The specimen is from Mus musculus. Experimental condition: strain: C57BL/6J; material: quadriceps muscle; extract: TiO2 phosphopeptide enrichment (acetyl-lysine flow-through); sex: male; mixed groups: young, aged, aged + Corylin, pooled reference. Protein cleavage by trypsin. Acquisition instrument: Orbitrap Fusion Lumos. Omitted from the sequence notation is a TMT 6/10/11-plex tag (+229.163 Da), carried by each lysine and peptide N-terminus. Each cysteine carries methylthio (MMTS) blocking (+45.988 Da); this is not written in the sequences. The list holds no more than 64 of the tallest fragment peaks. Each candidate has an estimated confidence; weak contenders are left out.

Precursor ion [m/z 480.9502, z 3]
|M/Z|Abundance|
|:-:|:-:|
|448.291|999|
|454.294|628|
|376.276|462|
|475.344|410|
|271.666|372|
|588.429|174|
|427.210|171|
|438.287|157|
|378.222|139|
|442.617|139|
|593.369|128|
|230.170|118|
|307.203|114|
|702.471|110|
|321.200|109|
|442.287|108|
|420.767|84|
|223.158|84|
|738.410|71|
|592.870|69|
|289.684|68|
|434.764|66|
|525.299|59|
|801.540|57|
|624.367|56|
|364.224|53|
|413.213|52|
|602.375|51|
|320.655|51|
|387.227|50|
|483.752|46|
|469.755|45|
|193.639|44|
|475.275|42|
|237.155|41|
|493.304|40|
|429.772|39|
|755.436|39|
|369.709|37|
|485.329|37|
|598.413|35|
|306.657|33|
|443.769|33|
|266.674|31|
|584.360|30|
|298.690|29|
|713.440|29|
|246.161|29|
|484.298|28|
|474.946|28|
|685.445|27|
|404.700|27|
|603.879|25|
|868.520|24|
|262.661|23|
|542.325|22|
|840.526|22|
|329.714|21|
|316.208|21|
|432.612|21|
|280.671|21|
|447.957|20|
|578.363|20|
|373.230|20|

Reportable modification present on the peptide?
Yes, the peptide is modified: phosphorylation on S3.

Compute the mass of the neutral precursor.
Applying (m/z − 1.00728) × 3 yields 1439.829 Da.

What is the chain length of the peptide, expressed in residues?
Number of residues: 8.

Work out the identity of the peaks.
m/z 193.639: b1 2+
m/z 230.170: tag ion
m/z 237.155: b2 2+
m/z 271.666: b3-H3PO4 2+
m/z 320.655: b3 2+
m/z 321.200: b4-H3PO4 2+
m/z 376.276: y1
m/z 378.222: b5-H3PO4 2+
m/z 427.210: b5 2+
m/z 434.764: b6-H3PO4 2+
m/z 448.291: precursor-H3PO4 3+
m/z 474.946: precursor-H2O 3+
m/z 475.275: precursor-NH3 3+
m/z 475.344: y2
m/z 483.752: b6 2+
m/z 484.298: b7-H3PO4 2+
m/z 542.325: b3-H3PO4
m/z 588.429: y3
m/z 685.445: y4-NH3
m/z 702.471: y4
m/z 755.436: b5-H3PO4
m/z 801.540: y5
m/z 868.520: b6-H3PO4

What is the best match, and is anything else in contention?
RSS[+79.9663]VNLVK, 90%; alternatively RS[+79.9663]SVNLVK, 5%
The doubt is over which residue is modified.

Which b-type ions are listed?
b1, b2, b3, b5 and b6.

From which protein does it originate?
Heat shock 70 kDa protein 12B (Hspa12b, Q9CZJ2), residues 432 to 439.

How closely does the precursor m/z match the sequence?
Taking 480.9495 as the calculated m/z, the error equals +1.4 ppm.